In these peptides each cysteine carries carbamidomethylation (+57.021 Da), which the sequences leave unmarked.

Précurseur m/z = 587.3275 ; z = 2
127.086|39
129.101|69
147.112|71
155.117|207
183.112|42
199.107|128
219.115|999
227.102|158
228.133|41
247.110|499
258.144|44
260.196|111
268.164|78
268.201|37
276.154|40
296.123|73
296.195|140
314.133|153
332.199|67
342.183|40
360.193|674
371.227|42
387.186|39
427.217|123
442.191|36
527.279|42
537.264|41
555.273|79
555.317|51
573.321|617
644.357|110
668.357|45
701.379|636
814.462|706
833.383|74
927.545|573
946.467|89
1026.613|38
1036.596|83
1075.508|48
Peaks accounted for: 147.112 y1 +K, 260.196 y2 +L, 573.321 y5 +PSE, 644.357 y6 +A, 701.379 y7 +G, 814.462 y8 +L, 927.545 y9 +I, 1026.613 y10 +V, 247.110 b2 +M(+15.99)V, 360.193 b3 +I, 129.101 y1-H2O, 371.227 y3-H2O, 183.112 b2-CH4SO, 296.195 b3-CH4SO, 342.183 b3-H2O, 219.115 a2, 332.199 a3, 296.123 int(PSE-H2O), 314.133 int(PSE), 427.217 int(PSEL)
Best candidate: M(+15.99)VILGAPSELK - very strong
Modifications: oxidation on M1 | Chemical formula: C52H92N12O16S | Theoretical neutral mass: 1172.6475 Da | Precursor mass error: -6.0 ppm | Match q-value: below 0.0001 | Source protein: Hydrolase or acyltransferase (Alpha/beta hydrolase superfamily)-like protein (Fjoh_0235, A5FNF1) | Order not shown by the fragments: P7-E9

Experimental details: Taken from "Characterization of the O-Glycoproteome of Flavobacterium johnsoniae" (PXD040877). The sample comes from Flavobacterium johnsoniae UW101. Recorded for this sample: strain: UW101; material: soluble fraction; extract: SDS-PAGE gel bands, trypsin digest. Proteolysis: trypsin. What were the spectra measured on? Orbitrap Fusion Lumos.